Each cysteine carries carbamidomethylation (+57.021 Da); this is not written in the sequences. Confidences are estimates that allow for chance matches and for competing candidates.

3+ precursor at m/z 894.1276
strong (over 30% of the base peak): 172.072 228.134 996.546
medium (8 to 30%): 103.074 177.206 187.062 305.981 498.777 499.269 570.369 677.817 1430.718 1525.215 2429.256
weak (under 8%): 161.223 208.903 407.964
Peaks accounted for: 570.369: y5 | 996.546: y9 | 498.777: y9^2+ | 172.072: b2 | 228.134: internal QV
Leading candidate: GNVDISAPKIEGEM(ox)QVPDVDIRGPK [60%]
Neutral mass: 2679.361 Da

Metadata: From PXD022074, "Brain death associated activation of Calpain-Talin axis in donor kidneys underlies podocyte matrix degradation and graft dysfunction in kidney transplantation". Sample from Homo sapiens. Sample conditions: run type: fraction series; material: kidney cortex biopsy, pooled; fraction: gel slice 01. Protease used: trypsin. Spectra were acquired on Q Exactive HF.